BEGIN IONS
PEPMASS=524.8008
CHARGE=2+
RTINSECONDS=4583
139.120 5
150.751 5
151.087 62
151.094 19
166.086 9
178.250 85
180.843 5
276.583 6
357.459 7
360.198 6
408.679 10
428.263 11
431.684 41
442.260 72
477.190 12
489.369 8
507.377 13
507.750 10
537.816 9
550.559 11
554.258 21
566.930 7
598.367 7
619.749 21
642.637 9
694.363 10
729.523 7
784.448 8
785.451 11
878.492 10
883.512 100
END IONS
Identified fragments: 166.086 [y1+ +F]; 694.363 [y5+]; 878.492 [y7+ +AL]; 442.260 [b5+]; 598.367 [b6+ +R]; 784.448 [b7+ +W]; 883.512 [b8+ +V]; 428.263 [ALSR internal]
Best match: AVALSRWVF
Match confidence: very strong, 99%
Alternatives: none
Monoisotopic mass: 1047.5866 Da | Mass error: +0.5 ppm | Matched intensity: 37% | Bond coverage: 6 of 8 | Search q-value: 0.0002 | From protein: Dolichyl-diphosphooligosaccharide--protein glycosyltransferase 48 kDa subunit (DDOST, P39656) | Position in protein: 292-300 | Protein's organism: Homo sapiens | Neutral mass: 1047.587 Da

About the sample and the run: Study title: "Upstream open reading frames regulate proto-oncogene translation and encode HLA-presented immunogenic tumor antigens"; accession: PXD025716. The sample comes from Homo sapiens. Sample details: material: CD34-enriched hematopoietic progenitor cells from mobilized blood; clinical group: benign (no hematological malignancy); extract: HLA class I peptides (W6/32 immunoaffinity); method: nano-LC-MS/MS, Orbitrap Fusion Lumos, CID, positive. The analysis was done without digesting the sample with a protease. The data were collected using CID fragmentation.